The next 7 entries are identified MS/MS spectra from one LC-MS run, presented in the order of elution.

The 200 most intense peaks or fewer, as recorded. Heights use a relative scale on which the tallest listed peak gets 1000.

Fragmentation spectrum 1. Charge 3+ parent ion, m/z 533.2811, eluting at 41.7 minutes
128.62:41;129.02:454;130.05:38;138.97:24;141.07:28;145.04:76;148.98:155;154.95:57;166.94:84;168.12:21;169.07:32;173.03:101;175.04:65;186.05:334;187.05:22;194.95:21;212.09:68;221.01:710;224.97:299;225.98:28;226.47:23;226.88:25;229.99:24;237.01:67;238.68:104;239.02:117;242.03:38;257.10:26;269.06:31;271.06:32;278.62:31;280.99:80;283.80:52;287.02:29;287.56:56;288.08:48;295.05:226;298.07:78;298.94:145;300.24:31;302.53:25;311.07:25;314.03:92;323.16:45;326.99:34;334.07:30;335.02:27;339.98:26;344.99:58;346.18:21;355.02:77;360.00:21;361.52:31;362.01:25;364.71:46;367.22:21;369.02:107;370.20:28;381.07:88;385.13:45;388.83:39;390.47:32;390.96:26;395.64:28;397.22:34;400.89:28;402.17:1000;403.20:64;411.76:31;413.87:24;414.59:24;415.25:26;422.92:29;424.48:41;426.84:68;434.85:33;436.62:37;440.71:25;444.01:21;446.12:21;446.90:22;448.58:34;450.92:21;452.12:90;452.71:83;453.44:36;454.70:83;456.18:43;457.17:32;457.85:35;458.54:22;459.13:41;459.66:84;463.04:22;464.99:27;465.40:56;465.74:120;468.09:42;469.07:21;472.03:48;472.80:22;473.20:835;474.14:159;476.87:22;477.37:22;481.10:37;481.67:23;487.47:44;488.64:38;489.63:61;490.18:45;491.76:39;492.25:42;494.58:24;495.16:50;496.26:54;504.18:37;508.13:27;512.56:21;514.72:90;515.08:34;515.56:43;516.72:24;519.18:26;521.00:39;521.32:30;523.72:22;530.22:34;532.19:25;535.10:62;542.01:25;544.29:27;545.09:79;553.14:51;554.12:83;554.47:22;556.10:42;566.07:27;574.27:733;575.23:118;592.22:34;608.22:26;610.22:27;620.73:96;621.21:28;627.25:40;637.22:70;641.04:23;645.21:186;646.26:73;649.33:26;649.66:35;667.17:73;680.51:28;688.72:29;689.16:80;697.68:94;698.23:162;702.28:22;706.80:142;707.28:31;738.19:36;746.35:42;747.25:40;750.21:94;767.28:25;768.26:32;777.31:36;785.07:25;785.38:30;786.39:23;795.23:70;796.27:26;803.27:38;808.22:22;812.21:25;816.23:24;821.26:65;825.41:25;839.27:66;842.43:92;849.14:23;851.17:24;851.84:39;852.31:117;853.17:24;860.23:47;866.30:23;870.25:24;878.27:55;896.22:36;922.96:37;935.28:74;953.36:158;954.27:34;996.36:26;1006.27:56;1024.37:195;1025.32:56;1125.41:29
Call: GKPGPEATGGTATAGGLR
Posterior probability: 0.99
Annotated peaks: 173.03 [y3++] | 175.04 [y1+] | 186.05 [b2+] | 288.08 [y2+] | 402.17 [y4+] | 403.20 [y4+ isotope] | 473.20 [y5+] | 474.14 [y5+ isotope] | 574.27 [y6+] | 575.23 [y6+ isotope] | 620.73 [y14-H2O++] | 637.22 [b7+] | 645.21 [y7+] | 646.26 [y7+ isotope] | 698.23 [y16-NH3++ or y16-H2O++] | 706.80 [y16++] | 746.35 [y8+] | 852.31 [b10+] | 853.17 [b10+ isotope] | 953.36 [b11+] | 954.27 [b11+ isotope] | 1024.37 [b12+] | 1025.32 [b12+ isotope]

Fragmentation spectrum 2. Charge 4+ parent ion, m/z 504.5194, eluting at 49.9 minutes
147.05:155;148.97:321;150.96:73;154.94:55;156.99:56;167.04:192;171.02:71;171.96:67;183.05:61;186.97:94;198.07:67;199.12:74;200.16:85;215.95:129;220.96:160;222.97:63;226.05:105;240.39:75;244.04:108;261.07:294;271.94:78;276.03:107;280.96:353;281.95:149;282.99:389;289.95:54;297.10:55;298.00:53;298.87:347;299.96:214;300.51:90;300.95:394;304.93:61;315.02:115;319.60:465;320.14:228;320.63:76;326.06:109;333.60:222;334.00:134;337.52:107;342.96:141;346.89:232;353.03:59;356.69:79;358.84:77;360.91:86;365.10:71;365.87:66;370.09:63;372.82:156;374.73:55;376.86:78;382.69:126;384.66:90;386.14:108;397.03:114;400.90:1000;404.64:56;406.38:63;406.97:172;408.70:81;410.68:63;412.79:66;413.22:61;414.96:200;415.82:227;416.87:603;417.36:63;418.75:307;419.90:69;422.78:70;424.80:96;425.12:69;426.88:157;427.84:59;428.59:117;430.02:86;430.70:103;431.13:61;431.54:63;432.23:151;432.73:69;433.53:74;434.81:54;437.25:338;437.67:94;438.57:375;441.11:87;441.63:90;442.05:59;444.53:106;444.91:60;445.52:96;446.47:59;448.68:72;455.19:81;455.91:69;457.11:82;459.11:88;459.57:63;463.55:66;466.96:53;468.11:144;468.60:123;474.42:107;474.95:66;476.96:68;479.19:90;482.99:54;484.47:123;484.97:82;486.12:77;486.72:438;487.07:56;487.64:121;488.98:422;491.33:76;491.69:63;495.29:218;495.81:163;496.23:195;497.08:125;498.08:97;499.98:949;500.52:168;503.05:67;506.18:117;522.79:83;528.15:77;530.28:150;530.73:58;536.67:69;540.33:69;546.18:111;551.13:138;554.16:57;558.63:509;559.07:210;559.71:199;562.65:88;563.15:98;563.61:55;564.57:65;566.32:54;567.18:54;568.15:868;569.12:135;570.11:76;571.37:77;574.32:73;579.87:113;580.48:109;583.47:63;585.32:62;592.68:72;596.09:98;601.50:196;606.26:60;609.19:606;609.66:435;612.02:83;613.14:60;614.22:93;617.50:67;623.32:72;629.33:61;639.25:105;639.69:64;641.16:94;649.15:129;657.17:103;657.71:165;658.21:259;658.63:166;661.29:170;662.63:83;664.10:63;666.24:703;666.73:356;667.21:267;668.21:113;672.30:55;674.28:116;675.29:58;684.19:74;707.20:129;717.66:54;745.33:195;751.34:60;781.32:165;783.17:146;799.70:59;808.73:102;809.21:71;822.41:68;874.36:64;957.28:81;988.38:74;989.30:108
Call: QAAKDAVNTGADKAKDAVNK
Posterior probability: 0.99
Annotated peaks: 147.05 [y1+] | 200.16 [b2+ or b4++] | 261.07 [y2+] | 437.25 [y8++] | 499.98 [precursor-H2O++++] | 530.28 [y10++] | 546.18 [y5+] | 558.63 [y11++] | 585.32 [b6+] | 609.19 [y12++] | 666.24 [y13++] | 674.28 [y6+] | 675.29 [y6+ isotope] | 745.33 [y7+]

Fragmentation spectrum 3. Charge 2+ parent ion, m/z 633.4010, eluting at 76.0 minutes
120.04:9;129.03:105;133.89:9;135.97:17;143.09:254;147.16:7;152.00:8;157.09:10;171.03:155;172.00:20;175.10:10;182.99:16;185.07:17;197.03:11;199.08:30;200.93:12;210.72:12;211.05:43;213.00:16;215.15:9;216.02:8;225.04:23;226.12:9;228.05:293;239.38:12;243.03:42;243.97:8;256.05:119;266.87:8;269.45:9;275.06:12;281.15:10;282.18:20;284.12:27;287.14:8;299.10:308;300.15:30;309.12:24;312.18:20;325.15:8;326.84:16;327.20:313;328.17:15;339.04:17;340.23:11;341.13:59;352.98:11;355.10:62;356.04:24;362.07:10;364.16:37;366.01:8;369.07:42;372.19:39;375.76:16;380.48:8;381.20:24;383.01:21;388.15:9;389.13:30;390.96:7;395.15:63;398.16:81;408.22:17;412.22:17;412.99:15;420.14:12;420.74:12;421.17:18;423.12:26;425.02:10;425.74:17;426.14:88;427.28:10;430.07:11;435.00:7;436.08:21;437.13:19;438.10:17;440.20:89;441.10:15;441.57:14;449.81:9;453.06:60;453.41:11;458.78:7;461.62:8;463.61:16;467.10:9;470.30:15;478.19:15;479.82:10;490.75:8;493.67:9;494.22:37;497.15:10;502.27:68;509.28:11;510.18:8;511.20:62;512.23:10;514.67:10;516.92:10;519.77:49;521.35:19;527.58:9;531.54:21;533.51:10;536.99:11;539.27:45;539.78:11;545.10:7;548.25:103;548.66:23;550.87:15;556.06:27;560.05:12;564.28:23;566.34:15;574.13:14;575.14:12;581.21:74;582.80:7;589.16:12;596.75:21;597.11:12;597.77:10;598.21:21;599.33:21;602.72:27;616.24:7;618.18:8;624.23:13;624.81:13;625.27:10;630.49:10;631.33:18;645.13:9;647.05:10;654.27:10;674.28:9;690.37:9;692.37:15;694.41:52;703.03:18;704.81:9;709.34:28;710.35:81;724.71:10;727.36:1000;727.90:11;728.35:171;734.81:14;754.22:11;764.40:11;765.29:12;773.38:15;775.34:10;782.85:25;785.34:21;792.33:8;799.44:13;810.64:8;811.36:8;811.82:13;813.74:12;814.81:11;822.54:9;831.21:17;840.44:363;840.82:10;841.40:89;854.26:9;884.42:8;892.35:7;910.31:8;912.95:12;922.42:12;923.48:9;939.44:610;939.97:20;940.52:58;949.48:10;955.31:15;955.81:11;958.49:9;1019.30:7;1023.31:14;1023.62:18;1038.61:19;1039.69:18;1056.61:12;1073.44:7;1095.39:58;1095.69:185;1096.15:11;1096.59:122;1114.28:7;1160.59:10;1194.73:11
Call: AVGVVIPQLNKK
Posterior probability: 0.99
Annotated peaks: 129.03 [y1-H2O+] | 143.09 [a2+] | 171.03 [b2+] | 211.05 [b3-NH3+] | 228.05 [b3+] | 299.10 [a4+] | 309.12 [b4-H2O+] | 327.20 [b4+] | 364.16 [y6++] | 372.19 [y3-NH3+] | 389.13 [y3+] | 398.16 [a5+] | 426.14 [b5+] | 427.28 [b5+ isotope] | 502.27 [y4+] | 519.77 [y9++] | 539.27 [b6+] | 548.25 [y10++] | 709.34 [y6-H2O+] | 710.35 [y6-NH3+] | 727.36 [y6+] | 840.44 [y7+] | 939.44 [y8+] | 1095.69 [y10+]

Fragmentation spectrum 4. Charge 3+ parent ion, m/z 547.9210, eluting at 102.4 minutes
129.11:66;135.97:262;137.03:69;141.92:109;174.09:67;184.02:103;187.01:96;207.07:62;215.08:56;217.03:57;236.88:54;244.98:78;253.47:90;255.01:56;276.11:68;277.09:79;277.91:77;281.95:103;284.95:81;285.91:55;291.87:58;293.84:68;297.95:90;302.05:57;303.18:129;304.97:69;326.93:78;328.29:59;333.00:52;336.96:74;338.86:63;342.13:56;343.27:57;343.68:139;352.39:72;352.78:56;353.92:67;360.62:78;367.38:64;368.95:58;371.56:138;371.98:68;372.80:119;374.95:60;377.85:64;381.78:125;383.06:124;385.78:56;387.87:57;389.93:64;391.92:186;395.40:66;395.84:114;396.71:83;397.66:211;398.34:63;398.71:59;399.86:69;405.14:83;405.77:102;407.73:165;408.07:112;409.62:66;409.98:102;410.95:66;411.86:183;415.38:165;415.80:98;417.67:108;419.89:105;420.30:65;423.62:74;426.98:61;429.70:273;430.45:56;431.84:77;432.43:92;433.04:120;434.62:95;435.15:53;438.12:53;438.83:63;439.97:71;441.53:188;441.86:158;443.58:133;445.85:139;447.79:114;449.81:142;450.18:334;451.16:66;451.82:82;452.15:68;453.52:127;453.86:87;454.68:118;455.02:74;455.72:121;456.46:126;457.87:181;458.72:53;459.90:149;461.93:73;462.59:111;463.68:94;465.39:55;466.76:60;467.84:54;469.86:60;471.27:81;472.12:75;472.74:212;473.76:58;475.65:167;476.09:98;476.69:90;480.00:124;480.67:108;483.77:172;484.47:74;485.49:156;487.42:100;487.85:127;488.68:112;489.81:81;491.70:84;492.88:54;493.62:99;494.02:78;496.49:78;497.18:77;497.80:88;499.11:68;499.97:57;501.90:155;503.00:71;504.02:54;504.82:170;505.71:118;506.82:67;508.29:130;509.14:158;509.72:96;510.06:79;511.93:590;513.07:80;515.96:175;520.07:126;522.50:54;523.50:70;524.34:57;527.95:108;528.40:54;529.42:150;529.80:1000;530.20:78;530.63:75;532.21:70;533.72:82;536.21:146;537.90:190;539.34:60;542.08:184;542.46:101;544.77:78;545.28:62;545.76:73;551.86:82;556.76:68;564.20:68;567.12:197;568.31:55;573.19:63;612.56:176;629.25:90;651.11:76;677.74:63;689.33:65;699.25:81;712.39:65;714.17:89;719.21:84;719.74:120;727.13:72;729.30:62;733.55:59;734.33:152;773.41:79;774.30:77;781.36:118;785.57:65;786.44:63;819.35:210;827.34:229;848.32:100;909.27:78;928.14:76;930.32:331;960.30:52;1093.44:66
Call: HM[Oxidation]PGGAFTDYVFGAR
Posterior probability: 0.99
Annotated peaks: 135.97 [imm. Y] | 284.95 [b2+] | 303.18 [y3+] | 408.07 [b8++] | 450.18 [y4+] | 451.16 [y4+ isotope] | 542.08 [precursor-H2O+++] | 567.12 [b6+] | 568.31 [b6+ isotope] | 712.39 [y6+] | 714.17 [b7+] | 734.33 [b14++] | 827.34 [y7+] | 930.32 [b9+] | 1093.44 [b10+]

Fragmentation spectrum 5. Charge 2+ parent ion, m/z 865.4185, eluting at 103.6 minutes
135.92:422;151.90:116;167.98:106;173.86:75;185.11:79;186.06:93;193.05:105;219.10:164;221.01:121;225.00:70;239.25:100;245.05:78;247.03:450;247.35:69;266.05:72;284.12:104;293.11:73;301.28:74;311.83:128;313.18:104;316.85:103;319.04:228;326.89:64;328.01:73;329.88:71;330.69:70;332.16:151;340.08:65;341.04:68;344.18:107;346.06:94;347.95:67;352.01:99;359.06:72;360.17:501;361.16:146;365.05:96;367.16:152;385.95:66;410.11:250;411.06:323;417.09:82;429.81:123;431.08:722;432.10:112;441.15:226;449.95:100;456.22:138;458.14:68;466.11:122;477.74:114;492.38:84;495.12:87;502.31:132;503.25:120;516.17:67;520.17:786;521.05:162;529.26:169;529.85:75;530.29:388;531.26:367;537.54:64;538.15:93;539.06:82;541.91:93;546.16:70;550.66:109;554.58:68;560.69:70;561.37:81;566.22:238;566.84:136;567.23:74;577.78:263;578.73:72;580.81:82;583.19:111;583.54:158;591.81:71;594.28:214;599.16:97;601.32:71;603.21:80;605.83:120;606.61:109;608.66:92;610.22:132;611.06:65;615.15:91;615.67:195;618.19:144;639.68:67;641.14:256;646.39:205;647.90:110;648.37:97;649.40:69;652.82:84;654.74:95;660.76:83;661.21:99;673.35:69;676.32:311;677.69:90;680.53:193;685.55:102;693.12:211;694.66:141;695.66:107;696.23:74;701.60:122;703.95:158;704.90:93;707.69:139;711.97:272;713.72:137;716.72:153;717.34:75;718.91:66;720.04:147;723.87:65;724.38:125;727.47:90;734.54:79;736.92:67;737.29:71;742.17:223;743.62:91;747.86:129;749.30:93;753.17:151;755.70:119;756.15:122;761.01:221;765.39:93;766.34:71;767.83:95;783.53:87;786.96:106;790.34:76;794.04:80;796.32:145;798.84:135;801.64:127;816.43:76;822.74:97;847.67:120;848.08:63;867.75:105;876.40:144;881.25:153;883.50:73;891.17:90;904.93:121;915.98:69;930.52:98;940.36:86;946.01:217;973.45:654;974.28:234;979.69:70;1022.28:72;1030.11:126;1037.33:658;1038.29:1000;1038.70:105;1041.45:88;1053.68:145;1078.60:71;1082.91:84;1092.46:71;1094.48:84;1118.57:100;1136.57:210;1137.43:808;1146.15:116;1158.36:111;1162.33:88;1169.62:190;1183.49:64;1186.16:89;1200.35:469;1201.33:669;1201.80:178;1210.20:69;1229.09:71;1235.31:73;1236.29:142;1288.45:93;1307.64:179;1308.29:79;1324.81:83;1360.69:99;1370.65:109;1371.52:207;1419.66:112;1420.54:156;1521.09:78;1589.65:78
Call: M[Oxidation]VIAVYPGTFDPM[Oxidation]TR
Posterior probability: 0.99
Annotated peaks: 135.92 [imm. Y] | 219.10 [a2+] | 247.03 [b2+] | 332.16 [a3+] | 360.17 [b3+] | 361.16 [b3+ isotope] | 431.08 [b4+] | 432.10 [b4+ isotope] | 502.31 [a5+ or y4-H2O+] | 520.17 [y4+] | 521.05 [y4+ isotope] | 530.29 [b5+] | 618.19 [y5-NH3+] | 693.12 [b6+] | 790.34 [b7+] | 883.50 [y7+] | 940.36 [y8+] | 1037.33 [y9+] | 1183.49 [y10-NH3+] | 1200.35 [y10+] | 1307.64 [b12+] | 1370.65 [y12+]

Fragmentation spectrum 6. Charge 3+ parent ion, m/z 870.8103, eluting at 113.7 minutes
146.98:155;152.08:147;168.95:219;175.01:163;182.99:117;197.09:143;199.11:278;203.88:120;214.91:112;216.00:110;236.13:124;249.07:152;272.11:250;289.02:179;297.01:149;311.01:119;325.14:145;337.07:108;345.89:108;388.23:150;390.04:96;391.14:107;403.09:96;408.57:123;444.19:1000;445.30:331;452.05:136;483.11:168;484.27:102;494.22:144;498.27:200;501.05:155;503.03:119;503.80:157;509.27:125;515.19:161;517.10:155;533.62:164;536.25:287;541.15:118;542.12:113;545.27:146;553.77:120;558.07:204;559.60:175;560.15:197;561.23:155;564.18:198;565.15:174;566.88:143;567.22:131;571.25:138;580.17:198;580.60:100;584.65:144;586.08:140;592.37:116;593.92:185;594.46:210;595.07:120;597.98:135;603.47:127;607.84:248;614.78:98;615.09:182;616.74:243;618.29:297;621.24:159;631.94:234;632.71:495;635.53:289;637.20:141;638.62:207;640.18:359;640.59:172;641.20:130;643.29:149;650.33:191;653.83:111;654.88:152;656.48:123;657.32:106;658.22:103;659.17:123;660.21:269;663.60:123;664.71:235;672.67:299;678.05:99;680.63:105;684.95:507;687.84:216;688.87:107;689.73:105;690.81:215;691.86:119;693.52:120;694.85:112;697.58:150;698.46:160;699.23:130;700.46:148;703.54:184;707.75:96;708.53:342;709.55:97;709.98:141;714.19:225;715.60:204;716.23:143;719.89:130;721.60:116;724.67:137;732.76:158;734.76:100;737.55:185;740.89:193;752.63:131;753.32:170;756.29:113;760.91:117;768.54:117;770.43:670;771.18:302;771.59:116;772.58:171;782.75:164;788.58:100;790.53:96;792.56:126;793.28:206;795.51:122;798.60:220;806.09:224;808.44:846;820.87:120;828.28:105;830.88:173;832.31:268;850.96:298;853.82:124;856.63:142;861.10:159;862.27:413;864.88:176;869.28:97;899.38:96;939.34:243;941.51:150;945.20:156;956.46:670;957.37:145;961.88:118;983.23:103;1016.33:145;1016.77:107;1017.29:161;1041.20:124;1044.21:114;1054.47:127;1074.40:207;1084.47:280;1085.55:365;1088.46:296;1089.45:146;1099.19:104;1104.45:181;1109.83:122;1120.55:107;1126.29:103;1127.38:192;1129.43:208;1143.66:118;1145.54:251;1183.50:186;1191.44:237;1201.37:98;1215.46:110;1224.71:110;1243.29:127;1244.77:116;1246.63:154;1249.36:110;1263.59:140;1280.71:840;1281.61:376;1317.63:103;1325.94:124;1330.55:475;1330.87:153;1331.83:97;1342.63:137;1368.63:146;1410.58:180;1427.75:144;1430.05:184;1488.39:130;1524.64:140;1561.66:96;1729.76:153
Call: LITDKTVGIM[Oxidation]LEPVQGEGGVIPATR
Posterior probability: 0.90
Annotated peaks: 175.01 [y1+] | 199.11 [a2+] | 444.19 [y4+] | 445.30 [y4+ isotope] | 571.25 [b5+] | 592.37 [y12++] | 656.48 [y6+] | 770.43 [y8+] | 771.18 [b7+] | 828.28 [b8+ or b15++] | 856.63 [b16++] | 899.38 [y9+] | 941.51 [b9+] | 956.46 [y10+] | 957.37 [y10+ isotope] | 1088.46 [b10+] | 1089.45 [b10+ isotope] | 1249.36 [y24++] | 1280.71 [y13+] | 1281.61 [y13+ isotope] | 1330.55 [b12+] | 1427.75 [b13+]

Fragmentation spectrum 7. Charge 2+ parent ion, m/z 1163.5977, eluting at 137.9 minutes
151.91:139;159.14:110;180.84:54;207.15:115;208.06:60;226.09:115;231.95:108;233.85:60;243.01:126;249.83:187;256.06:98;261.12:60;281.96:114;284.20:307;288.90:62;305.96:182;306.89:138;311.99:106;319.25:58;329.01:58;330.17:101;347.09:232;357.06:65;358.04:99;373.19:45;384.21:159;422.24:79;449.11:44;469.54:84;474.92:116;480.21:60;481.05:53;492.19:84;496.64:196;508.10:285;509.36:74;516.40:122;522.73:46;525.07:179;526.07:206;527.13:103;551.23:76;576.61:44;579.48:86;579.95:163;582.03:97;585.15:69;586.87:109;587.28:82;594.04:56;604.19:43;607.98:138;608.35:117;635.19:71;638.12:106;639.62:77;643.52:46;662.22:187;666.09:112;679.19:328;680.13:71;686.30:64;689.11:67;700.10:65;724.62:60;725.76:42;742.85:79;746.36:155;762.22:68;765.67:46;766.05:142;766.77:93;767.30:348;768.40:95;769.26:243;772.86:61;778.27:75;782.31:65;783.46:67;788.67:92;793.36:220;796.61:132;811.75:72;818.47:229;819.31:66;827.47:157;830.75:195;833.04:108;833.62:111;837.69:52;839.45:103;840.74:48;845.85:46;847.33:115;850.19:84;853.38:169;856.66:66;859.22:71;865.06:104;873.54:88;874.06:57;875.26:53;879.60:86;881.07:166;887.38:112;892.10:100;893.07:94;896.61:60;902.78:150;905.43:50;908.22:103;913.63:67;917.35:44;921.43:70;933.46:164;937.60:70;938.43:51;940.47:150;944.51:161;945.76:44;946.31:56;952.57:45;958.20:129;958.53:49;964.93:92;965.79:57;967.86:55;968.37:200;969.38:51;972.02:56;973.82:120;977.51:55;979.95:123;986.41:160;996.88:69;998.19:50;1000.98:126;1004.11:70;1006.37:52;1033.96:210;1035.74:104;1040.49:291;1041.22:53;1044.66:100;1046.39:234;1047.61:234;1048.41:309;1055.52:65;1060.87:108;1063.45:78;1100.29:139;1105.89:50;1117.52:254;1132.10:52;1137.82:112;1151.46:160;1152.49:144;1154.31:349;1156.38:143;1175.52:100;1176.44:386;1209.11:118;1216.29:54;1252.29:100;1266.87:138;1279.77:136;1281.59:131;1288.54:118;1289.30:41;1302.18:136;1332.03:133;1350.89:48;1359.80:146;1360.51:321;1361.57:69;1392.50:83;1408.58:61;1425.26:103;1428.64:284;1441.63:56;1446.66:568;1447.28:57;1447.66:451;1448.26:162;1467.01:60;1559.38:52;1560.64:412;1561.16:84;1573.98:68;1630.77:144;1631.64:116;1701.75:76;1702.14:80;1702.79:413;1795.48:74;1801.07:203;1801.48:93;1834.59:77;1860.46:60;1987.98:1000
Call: QNPADVAALSALEIDGVSVEATR
Posterior probability: 0.99
Annotated peaks: 226.09 [b2-NH3+] | 243.01 [b2+] | 311.99 [a3+] | 330.17 [y3-NH3+] | 347.09 [y3+] | 508.10 [b5-H2O+] | 526.07 [b5+] | 608.35 [b6-NH3+] | 662.22 [y6+] | 679.19 [b7-NH3+] | 680.13 [b7-NH3+ isotope] | 767.30 [b8+] | 768.40 [b8+ isotope] | 818.47 [y8+] | 819.31 [y8+ isotope] | 933.46 [y9+] | 958.53 [y19++] | 1046.39 [y10+] | 1151.46 [b12+] | 1152.49 [b12+ isotope] | 1154.31 [precursor-H2O++] | 1175.52 [y11+] | 1288.54 [y12+] | 1359.80 [y13+] | 1428.64 [y14-H2O+] | 1446.66 [y14+] | 1630.77 [y16+] | 1631.64 [y16+ isotope] | 1701.75 [y17+] | 1801.07 [y18+]

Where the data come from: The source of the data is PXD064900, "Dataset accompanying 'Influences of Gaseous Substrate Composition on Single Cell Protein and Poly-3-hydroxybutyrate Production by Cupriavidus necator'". Species of origin: Cupriavidus necator H16. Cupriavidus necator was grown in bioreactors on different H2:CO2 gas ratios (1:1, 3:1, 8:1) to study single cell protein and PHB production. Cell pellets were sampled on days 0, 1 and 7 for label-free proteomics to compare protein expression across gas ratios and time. Recorded for this sample: strain: H16 (ATCC 17699); material: cell pellet; medium: defined minimal medium DSM 55 modified. The sample was digested using trypsin. Measured on Orbitrap Fusion Lumos. Fragments were measured at unit resolution, so match them within 0.5 m/z.